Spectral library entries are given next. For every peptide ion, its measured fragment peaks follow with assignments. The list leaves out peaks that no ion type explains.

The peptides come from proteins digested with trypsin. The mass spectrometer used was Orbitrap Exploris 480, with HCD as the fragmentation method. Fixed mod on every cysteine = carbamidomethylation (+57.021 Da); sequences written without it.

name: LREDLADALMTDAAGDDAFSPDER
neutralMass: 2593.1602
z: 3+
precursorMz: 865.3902
peak & peak_mz & I & Ion \\
1 & 104.053 & 35 & imm(M) \\
2 & 120.080 & 15 & imm(F) \\
3 & 175.119 & 18 & y1 \\
4 & 187.071 & 9 & internal-AD \\
5 & 217.080 & 9 & internal-TD \\
6 & 288.120 & 8 & internal-TDA \\
7 & 304.161 & 36 & y2 \\
8 & 348.121 & 13 & internal-MTD \\
9 & 442.729 & 9 & b8^2 \\
10 & 499.274 & 7 & b9^2 \\
11 & 516.240 & 54 & y4 \\
12 & 603.273 & 69 & y5 \\
13 & 627.347 & 6 & b5 \\
14 & 663.818 & 9 & b12-H2O^2 \\
15 & 672.825 & 15 & b12^2 \\
16 & 698.385 & 12 & b6 \\
17 & 708.346 & 9 & b13^2 \\
18 & 750.341 & 54 & y6 \\
19 & 813.408 & 21 & b7 \\
20 & 821.383 & 37 & y7 \\
21 & 884.446 & 61 & b8 \\
22 & 936.402 & 24 & y8 \\
23 & 997.530 & 86 & b9 \\
24 & 1051.431 & 27 & y9 \\
25 & 1100.570 & 15 & a10 \\
26 & 1108.452 & 100 & y10 \\
27 & 1128.574 & 33 & b10 \\
28 & 1179.485 & 47 & y11 \\
29 & 1229.626 & 6 & b11 \\
30 & 1250.532 & 14 & y12 \\
31 & 1344.644 & 15 & b12 \\
32 & 1365.550 & 14 & y13 \\
33 & 1415.680 & 13 & b13 \\
34 & 1466.618 & 14 & y14 \\
Probability: 99%

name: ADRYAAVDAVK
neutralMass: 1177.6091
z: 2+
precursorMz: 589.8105
peak & peak_mz & I & Ion \\
1 & 129.102 & 58 & y1-H2O \\
2 & 130.086 & 38 & y1-NH3 \\
3 & 136.076 & 41 & imm(Y) \\
4 & 147.113 & 100 & y1 \\
5 & 228.170 & 5 & y2-H2O \\
6 & 242.149 & 5 & internal-AAV \\
7 & 246.181 & 16 & y2 \\
8 & 317.217 & 19 & y3 \\
9 & 357.175 & 10 & internal-AAVD \\
10 & 431.704 & 14 & b8^2 \\
11 & 467.223 & 5 & b9^2 \\
12 & 496.778 & 9 & y9^2 \\
13 & 648.307 & 20 & b6 \\
14 & 747.375 & 12 & b7 \\
15 & 836.449 & 5 & y8 \\
16 & 862.403 & 67 & b8 \\
17 & 933.442 & 68 & b9 \\
18 & 1004.512 & 18 & a10 \\
19 & 1032.506 & 41 & b10 \\
Probability: 99%